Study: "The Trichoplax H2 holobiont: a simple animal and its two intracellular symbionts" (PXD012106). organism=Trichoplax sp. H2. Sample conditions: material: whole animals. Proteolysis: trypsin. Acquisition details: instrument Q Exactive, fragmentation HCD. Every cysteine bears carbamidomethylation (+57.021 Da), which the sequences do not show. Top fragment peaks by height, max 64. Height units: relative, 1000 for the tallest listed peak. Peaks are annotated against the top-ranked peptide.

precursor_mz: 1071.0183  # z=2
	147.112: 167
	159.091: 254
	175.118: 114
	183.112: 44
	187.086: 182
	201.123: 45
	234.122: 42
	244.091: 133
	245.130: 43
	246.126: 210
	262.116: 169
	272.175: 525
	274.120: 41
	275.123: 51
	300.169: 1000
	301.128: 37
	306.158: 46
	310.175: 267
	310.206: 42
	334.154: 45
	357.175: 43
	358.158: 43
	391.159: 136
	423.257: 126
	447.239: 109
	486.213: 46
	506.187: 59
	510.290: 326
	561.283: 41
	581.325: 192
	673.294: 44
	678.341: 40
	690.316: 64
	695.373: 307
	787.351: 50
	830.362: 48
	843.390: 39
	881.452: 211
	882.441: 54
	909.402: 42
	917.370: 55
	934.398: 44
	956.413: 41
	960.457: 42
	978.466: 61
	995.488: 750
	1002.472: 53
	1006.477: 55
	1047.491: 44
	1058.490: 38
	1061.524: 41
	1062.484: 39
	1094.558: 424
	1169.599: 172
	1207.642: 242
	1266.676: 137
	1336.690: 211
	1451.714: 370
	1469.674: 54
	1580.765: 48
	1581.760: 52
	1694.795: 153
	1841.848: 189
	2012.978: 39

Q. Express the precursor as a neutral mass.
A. 2140.022 Da, obtained as 2 × (m/z − 1.00728).

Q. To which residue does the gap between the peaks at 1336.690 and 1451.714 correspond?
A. The gap comes to 115.024. The residue that fits is aspartate (D), residue mass 115.027.

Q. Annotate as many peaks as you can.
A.
y1 +K	147.112
y2 +Y	310.175
y3 +L	423.257
y4 +S	510.290
y5 +A	581.325
y6 +N	695.373
y7 +W	881.452
y8 +N	995.488
y9 +V	1094.558
y10 +L	1207.642
y11 +E	1336.690
y12 +D	1451.714
y13 +E	1580.765
y14 +N	1694.795
y15 +F	1841.848
b2 +LW	300.169
b3 +F	447.239
b4 +N	561.283
b5 +E	690.316
b7 +DE	934.398
b8 +L	1047.491
y6-NH3	678.341
y8-NH3	978.466
b5-NH3	673.294
b6-H2O	787.351
b7-NH3	917.370
a2	272.175
int. SL-H2O	183.112
int. SL	201.123
int. FN-CO	234.122
int. NE	244.091
int. FN	262.116
int. NW	301.128
int. WF-CO	306.158
int. WF	334.154
int. DEL	358.158
int. FNE	391.159
int. FNED	506.187
imm W	159.091
y13 isotope	1581.760

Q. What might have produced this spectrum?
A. LWFNEDELVNWNASLYK - 99%

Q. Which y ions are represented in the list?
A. y1, y2, y3, y4, y5, y6, y7, y8, y9, y10, y11, y12, y13, y14 and y15.